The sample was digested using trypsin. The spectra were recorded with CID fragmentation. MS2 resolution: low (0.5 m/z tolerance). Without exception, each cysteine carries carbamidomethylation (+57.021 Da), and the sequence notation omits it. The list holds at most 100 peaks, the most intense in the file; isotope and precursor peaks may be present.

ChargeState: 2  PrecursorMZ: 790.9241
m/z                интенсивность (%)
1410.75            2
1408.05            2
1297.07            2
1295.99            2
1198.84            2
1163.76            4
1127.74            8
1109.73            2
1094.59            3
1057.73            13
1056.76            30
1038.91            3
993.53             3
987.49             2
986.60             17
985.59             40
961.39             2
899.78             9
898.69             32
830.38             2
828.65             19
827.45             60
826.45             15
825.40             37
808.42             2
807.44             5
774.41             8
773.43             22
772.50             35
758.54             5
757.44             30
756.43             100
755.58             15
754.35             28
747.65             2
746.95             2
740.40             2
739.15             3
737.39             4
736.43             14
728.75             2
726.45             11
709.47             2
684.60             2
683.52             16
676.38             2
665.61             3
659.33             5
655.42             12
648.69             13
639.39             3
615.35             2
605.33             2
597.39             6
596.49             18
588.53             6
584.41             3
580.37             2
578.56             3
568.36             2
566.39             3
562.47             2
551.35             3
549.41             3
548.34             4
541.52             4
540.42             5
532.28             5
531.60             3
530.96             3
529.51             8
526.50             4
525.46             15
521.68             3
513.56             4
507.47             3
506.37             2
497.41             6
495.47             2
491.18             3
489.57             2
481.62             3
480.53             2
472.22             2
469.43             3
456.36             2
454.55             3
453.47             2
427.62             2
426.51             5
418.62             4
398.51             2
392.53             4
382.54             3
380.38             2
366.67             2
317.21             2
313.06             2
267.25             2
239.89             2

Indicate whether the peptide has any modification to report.
Modifications to report: none.

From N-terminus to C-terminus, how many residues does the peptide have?
The peptide is 18 residues long.

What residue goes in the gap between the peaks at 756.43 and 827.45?
They sit 71.02 apart, and that matches alanine (A) (residue mass 71.04).

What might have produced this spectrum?
AVDPAAASAAPAGLTAAR
How sure: 99%
Other contenders: n/a

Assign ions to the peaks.
317.21	y3
497.41	a6
507.47	b6-H2O
513.56	y5-H2O
525.46	b6
526.50	b6 13C
531.60	y5
578.56	b7-H2O
588.53	y6
596.49	b7
597.39	b7 13C
648.69	y15++
655.42	a8
659.33	y7
665.61	b8-H2O
683.52	b8
684.60	b8 13C
726.45	a9
736.43	b9-H2O
737.39	b9-H2O 13C
754.35	b9
756.43	y8
757.44	y8 13C
807.44	b10-H2O
808.42	b10-H2O 13C
825.40	b10
826.45	b10 13C
827.45	y9
828.65	y9 13C
898.69	y10
899.78	y10 13C
985.59	y11
986.60	y11 13C
993.53	b12
1056.76	y12
1057.73	y12 13C
1127.74	y13
1163.76	b14
1198.84	y14
1295.99	y15
1297.07	y15 13C

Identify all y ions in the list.
y3, y5, y6, y7, y8, y9, y10, y11, y12, y13, y14 and y15.

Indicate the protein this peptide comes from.
NlpC/P60 domain-containing protein (SLIV_14975, A0ABM5R148), residues 40 to 57.

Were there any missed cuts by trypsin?
No missed cleavages.